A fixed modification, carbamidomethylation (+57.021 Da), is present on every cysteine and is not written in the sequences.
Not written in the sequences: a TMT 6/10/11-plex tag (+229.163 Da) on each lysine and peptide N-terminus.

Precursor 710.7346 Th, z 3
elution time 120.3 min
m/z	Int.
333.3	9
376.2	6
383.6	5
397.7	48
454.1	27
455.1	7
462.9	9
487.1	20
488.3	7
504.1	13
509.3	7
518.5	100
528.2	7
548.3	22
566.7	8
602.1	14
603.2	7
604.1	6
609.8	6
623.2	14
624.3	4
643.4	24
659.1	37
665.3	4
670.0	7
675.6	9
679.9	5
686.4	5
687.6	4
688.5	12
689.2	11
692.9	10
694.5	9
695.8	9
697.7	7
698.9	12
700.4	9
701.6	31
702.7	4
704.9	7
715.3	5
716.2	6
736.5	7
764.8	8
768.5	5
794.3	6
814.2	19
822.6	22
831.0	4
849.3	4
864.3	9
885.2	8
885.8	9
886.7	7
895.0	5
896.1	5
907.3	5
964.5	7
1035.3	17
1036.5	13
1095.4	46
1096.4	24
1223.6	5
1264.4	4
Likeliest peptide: VAAGHELQPLAIVDQRPS
Estimated probability: 0.99
Mods: only the fixed ones; Formula: C91[13C]4H157N26[15N]O28; Error: +1.1 ppm; Explained intensity: 66%; Taxon: Mus musculus; Order not fixed by the main ion series: V1-G4, Q15-R16
Peak labels: {"333.3": "b5(2+)", "397.7": "b6(2+)", "487.1": "y4", "518.5": "b8(2+)", "528.2": "b4", "548.3": "y10(2+)", "566.7": "b9(2+)", "602.1": "y5", "623.2": "b10(2+)", "643.4": "b16(3+)", "659.1": "b11(2+)", "665.3": "b5", "675.6": "b17(3+)", "701.6": "y6", "702.7": "y6 iso1", "715.3": "b12(2+)", "764.8": "b13(2+)", "794.3": "b6", "814.2": "y7", "822.6": "b14(2+)", "885.2": "y8", "907.3": "b7", "964.5": "b16(2+)", "1035.3": "b8", "1036.5": "b8 iso1", "1095.4": "y10", "1096.4": "y10 iso1", "1223.6": "y11"}

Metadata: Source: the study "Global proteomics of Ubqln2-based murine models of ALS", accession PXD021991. Organisms in this study: Homo sapiens and Mus musculus. Proteins were digested with trypsin. Fragmentation used: CID. The fragment scans are low resolution (about ±0.5 m/z).